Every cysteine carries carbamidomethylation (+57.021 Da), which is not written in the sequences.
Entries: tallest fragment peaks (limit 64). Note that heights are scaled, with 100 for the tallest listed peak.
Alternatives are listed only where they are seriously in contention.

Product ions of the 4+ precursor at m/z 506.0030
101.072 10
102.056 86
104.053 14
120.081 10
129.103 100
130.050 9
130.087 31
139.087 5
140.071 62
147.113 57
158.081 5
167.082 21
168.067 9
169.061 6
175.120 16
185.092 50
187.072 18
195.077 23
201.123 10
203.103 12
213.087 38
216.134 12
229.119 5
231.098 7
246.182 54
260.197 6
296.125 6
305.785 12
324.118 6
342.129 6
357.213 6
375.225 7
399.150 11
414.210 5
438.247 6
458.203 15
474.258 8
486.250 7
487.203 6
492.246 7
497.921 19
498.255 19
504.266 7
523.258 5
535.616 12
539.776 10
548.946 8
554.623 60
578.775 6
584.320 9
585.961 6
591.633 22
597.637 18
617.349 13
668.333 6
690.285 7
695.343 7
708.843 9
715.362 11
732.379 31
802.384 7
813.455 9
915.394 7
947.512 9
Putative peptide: ETEGLRQEMSKDLEEVK
Match probability: 99%
Lower-ranked matches: none
Modified residues: none; Formula: C83H141N23O33S; Monoisotopic mass: 2019.9783 Da; Error: +2.3 ppm; Explained intensity: 65%; Bonds covered: 13 of 16; Source protein: Apolipoprotein A-I (APOA1, P02647); Measured neutral mass: 2019.983 Da; Order not shown by the fragments: E1-T2, Q7-E8, S10-K11
Peak annotations: [(101.072, "Q immonium"), (102.056, "a1+"), (104.053, "M immonium"), (129.103, "y1-H2O+"), (130.087, "y1-NH3+"), (147.113, "y1+"), (169.061, "internal EG-H2O"), (187.072, "internal EG"), (201.123, "internal DL-CO"), (203.103, "a2+"), (213.087, "b2-H2O+"), (216.134, "internal SK"), (229.119, "internal DL"), (231.098, "b2+"), (246.182, "y2+"), (342.129, "b3-H2O+"), (357.213, "y3-H2O+"), (375.225, "y3+"), (399.150, "b4-H2O+"), (414.210, "internal RQE"), (474.258, "y8++"), (487.203, "internal DLEE"), (497.921, "y12+++"), (498.255, "y12+++ iso1"), (504.266, "y4+"), (535.616, "y13+++"), (539.776, "y9++"), (554.623, "y14+++"), (597.637, "y15+++"), (617.349, "y5+"), (668.333, "y11++"), (732.379, "y6+"), (947.512, "y8+")]

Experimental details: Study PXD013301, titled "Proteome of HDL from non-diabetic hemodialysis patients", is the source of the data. Species sampled: Homo sapiens. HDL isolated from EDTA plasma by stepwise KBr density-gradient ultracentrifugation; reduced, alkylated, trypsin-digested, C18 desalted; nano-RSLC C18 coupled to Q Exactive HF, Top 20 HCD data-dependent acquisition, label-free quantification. Recorded for this sample: material: HDL from plasma; clinical group: hemodialysis, non-diabetic. Digestion: trypsin.